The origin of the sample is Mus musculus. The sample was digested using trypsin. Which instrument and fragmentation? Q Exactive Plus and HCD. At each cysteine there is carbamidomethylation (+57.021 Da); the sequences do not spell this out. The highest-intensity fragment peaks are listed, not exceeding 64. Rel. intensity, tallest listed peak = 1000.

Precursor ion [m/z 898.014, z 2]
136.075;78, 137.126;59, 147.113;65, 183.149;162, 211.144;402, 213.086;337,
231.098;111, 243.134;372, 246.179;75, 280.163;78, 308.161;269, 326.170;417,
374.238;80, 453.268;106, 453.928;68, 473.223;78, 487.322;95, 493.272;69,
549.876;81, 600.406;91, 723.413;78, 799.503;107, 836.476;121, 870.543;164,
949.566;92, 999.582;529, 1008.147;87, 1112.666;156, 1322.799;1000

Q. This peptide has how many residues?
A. The peptide has 16 residues.

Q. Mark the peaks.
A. 147.113 -> y(1) | 183.149 -> int. PL-CO | 211.144 -> int. PL | 213.086 -> b(2)-H2O | 231.098 -> b(2) | 243.134 -> int. LE | 246.179 -> y(2) | 326.170 -> b(3)-H2O | 374.238 -> y(3) | 453.268 -> int. LEPL | 473.223 -> b(4) | 487.322 -> y(4) | 600.406 -> y(5) | 799.503 -> y(7) | 870.543 -> y(8) | 999.582 -> y(9) | 1112.666 -> y(10) | 1322.799 -> y(12)

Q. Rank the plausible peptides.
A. {"ETLEPLIQ(+0.98)AAQLLQVK": "99%"}

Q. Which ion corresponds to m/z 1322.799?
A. m/z 1322.799 corresponds to y(12), i.e. the last 12 residues (PLIQAAQLLQVK), charge 1+.